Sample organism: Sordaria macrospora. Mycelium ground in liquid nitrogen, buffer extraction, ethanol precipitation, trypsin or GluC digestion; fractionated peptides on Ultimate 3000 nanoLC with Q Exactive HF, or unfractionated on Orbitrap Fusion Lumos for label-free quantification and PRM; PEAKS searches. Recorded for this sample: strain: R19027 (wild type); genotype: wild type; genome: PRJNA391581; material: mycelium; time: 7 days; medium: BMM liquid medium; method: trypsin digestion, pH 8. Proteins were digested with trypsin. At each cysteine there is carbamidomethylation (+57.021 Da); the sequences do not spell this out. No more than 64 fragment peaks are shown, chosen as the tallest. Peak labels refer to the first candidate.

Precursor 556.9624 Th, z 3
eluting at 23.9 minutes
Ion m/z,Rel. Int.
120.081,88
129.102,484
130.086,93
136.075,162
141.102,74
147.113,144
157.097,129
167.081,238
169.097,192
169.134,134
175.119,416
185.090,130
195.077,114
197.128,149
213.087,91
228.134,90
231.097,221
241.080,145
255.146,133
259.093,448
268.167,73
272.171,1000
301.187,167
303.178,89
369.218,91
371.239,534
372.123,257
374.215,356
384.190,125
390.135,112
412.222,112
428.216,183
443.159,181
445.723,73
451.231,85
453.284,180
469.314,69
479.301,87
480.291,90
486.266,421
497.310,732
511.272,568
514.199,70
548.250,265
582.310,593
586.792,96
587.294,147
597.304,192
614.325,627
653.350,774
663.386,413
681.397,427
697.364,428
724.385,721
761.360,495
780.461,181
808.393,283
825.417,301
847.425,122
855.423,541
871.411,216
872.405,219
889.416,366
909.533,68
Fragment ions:
  175.119 y1
  272.171 y2
  371.239 y3
  486.266 y4
  614.325 y5
  761.360 y6
  889.416 y7
  586.792 y10^2
  301.187 b3
  497.310 b5
  681.397 b7
  780.461 b8
  255.146 y2-NH3
  597.304 y5-NH3
  697.364 y6-CH4SO
  825.417 y7-CH4SO
  871.411 y7-H2O
  479.301 b5-H2O
  663.386 b7-H2O
  469.314 a5
  141.102 int(AP-CO)
  157.097 int(PS-CO)
  167.081 int(PS-H2O)
  169.097 int(AP)
  169.134 int(PV-CO)
  185.090 int(PS)
  197.128 int(PV)
  228.134 int(VQ)
  268.167 int(APV)
Interpretation: KTAPVPSVQM(+15.99)QDVPR
Probability: 0.99
Mods: oxidation on M10; Elemental formula: C71H121N21O23S; Calculated mass: 1667.8665 Da; Mass error: -0.7 ppm; Matched intensity: 51%; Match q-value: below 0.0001; Protein's organism: Sordaria macrospora; Measured neutral mass: 1667.865 Da; Order not fixed by the main ion series: K1-A3, P4-V5, P6-S7